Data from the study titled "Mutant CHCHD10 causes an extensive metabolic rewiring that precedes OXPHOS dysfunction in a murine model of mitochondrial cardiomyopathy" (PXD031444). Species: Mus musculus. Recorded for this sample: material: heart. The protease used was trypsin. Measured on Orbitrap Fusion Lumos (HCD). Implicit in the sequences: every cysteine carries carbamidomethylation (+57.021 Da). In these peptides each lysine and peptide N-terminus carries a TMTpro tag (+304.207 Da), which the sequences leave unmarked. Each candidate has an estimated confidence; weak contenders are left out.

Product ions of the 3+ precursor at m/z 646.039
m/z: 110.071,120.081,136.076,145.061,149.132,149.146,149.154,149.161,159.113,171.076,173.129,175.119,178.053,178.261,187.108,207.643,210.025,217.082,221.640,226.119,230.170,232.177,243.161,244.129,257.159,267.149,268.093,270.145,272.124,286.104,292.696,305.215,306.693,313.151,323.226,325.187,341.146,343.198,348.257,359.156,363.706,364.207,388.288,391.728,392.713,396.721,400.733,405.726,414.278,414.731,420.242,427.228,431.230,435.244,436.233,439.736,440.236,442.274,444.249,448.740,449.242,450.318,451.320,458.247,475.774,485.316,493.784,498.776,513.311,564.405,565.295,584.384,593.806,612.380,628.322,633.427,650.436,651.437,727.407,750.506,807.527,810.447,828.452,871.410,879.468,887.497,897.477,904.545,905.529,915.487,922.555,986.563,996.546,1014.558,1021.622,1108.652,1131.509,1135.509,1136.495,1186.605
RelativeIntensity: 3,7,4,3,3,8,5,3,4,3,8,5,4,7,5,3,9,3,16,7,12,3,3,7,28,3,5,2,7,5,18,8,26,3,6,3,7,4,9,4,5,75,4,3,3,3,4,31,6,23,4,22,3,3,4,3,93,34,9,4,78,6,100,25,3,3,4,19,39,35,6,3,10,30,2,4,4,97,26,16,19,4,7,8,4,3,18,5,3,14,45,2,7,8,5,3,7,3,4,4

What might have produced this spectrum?
HAVDTSVN(+0.98)GVSIK [secure]

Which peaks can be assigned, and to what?
| m/z | ion |
|---|---|
| 110.071 | imm. H |
| 159.113 | int. SV-28 |
| 187.108 | int. SV |
| 217.082 | int. DT |
| 221.640 | b1^2 |
| 226.119 | int. GVS-18 |
| 244.129 | int. GVS |
| 257.159 | b2^2 |
| 272.124 | int. VN(+0.98)G |
| 305.215 | whole tag |
| 306.693 | b3^2 |
| 359.156 | int. SVN(+0.98)G |
| 364.207 | b4^2 |
| 405.726 | b5-18^2 |
| 414.278 | a1 |
| 414.731 | b5^2 |
| 442.274 | b1 |
| 449.242 | b6-18^2 |
| 451.320 | y1 |
| 458.247 | b6^2 |
| 485.316 | a2 |
| 498.776 | b7-18^2 |
| 513.311 | b2 |
| 564.405 | y2 |
| 565.295 | b8^2 |
| 584.384 | a3 |
| 593.806 | b9^2 |
| 612.380 | b3 |
| 633.427 | y3-18 |
| 651.437 | y3 |
| 727.407 | b4 |
| 750.506 | y4 |
| 807.527 | y5 |
| 810.447 | b5-18 |
| 828.452 | b5 |
| 887.497 | a6 |
| 897.477 | b6-18 |
| 904.545 | y6-18 |
| 905.529 | y6-17 |
| 915.487 | b6 |
| 922.555 | y6 |
| 986.563 | a7 |
| 996.546 | b7-18 |
| 1014.558 | b7 |
| 1021.622 | y7 |
| 1108.652 | y8 |
| 1186.605 | b9 |

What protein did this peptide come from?
Inter-alpha-trypsin inhibitor heavy chain H1 (Itih1, Q61702), residues 39 to 51.

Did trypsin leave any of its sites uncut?
None.

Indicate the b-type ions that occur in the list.
b1, b2, b3, b4, b5, b6, b7, b8 and b9.